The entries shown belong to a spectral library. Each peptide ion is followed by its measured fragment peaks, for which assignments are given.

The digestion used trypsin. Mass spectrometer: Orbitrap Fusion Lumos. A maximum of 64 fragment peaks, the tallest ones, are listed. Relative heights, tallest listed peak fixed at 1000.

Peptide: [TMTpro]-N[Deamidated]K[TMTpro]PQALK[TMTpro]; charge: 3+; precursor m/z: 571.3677
226.83: 970;
230.17: 180;
252.60: 102;
305.21: 286 <cleaved tag>;
313.30: 128;
323.23: 152;
388.29: 205;
420.24: 361 <b(1)>;
426.77: 172 <b(2)^2>;
451.32: 663 <y(1)>;
457.60: 111;
476.98: 129;
522.36: 215;
543.98: 124;
562.83: 192;
564.40: 182 <y(2)>;
574.85: 174 <b(5)^2>;
605.39: 173;
622.32: 146;
635.44: 111 <y(3)>;
646.93: 267 <y(6)^2>;
689.00: 110;
691.42: 132;
692.40: 165;
745.30: 168;
775.98: 818;
776.48: 1000;
777.98: 920;
779.98: 122;
825.88: 113;
860.55: 255 <y(5)>;
861.54: 160;
981.59: 153;
982.55: 517;
984.61: 292;
986.60: 326;
987.57: 135;
1368.79: 115;
1389.82: 263;
1391.82: 465;
1397.83: 335;
1401.85: 189
Certainty: 0.99

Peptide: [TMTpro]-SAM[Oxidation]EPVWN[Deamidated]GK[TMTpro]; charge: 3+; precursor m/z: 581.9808
159.09: 285 <Imm-W>;
219.08: 42;
226.81: 66;
226.83: 218;
230.17: 66;
263.07: 163;
287.17: 119;
296.17: 92;
305.21: 131 <cleaved tag>;
305.66: 112;
331.69: 147;
334.11: 185;
338.19: 88;
370.18: 91;
376.25: 143;
389.21: 385;
396.71: 106 <y(4)-NH3^2>;
451.32: 1000 <y(1)>;
462.72: 578;
463.28: 289 <b(2)>;
466.24: 181;
468.28: 133;
469.28: 309;
498.24: 190;
508.34: 286 <y(2)>;
529.29: 80;
546.32: 62 <b(3)-CH4SO>;
554.37: 72;
564.40: 646;
591.34: 373;
610.32: 151 <b(3)>;
623.37: 529 <y(3)>;
645.35: 47;
647.40: 52;
662.38: 211;
675.36: 182 <b(4)-CH4SO>;
677.49: 327;
711.37: 61 <a(4)>;
724.10: 44;
739.36: 551 <b(4)>;
746.48: 59;
748.52: 159;
772.42: 37 <b(5)-CH4SO>;
777.40: 589;
809.44: 205 <y(4)>;
819.57: 47;
836.42: 29 <b(5)>;
843.49: 38;
846.43: 31;
871.48: 89 <b(6)-CH4SO>;
903.43: 34;
907.49: 69 <a(6)>;
924.44: 42;
931.48: 36;
933.54: 26;
935.48: 158 <b(6)>;
988.60: 30;
995.48: 28;
1001.57: 133;
1002.55: 111;
1003.57: 100;
1005.58: 161;
1007.59: 336;
1066.51: 49
Certainty: 0.99